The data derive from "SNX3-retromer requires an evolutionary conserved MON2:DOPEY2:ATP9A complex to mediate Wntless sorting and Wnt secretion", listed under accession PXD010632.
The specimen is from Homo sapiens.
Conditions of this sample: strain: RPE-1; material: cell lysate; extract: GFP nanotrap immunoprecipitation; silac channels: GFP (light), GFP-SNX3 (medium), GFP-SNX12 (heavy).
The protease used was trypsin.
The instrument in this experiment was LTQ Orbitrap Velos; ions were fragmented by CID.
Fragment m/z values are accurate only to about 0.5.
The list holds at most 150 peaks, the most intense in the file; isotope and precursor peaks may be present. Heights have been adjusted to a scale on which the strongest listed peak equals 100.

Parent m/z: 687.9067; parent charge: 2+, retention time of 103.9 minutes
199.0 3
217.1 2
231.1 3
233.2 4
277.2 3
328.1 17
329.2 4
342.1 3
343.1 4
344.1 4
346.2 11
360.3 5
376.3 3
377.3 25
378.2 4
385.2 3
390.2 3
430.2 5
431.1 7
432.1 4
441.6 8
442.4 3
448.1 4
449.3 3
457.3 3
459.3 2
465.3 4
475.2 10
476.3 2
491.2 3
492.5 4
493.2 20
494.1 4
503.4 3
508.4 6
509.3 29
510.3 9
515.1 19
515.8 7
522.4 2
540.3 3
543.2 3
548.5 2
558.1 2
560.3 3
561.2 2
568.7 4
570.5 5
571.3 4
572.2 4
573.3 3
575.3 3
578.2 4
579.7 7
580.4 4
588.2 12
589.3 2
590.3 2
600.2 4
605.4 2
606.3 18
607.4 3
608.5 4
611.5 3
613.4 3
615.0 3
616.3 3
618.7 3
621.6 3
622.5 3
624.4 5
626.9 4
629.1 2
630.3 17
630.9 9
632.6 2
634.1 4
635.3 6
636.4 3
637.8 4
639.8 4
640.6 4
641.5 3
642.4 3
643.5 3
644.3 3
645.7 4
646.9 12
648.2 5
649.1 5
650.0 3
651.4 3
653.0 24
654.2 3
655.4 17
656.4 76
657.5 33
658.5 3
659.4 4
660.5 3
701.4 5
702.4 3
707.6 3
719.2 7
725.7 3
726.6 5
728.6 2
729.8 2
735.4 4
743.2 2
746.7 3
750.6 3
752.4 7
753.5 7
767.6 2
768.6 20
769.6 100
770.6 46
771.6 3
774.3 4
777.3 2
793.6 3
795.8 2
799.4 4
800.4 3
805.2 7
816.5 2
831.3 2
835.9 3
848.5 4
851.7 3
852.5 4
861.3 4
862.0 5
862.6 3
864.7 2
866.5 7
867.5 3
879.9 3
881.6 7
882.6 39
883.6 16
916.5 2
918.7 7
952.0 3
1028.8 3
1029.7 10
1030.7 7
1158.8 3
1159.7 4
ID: DTEFILFK(+4)PVR(+6)
How sure: 0.99
Alternatives: none
Formula: C59[13C]6H97[2H]4N15O17
Error: +2.6 ppm
Explained intensity: 51%
Cleavages seen: 8 of 10
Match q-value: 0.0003
Order not shown by the fragments: P9-R11
Fragment assignments: b2+ at 217.1, b3-H2O+ at 328.1, b3+ at 346.2, y3+ at 377.3, y3+ M+1 at 378.2, b4-H2O+ at 475.2, b4-H2O+ M+1 at 476.3, b4+ at 493.2, b4+ M+1 at 494.1, y4+ at 509.3, y4+ M+1 at 510.3, b5-H2O+ at 588.2, b5-H2O+ M+1 at 589.3, b5+ at 606.3, b5+ M+1 at 607.4, y10++ at 630.3, y5+ at 656.4, y5+ M+1 at 657.5, b6-H2O+ at 701.4, b6-H2O+ M+1 at 702.4, y6+ at 769.6, y6+ M+1 at 770.6, b7+ at 866.5, b7+ M+1 at 867.5, y7+ at 882.6, y7+ M+1 at 883.6, y8+ at 1029.7, y8+ M+1 at 1030.7, y9+ at 1158.8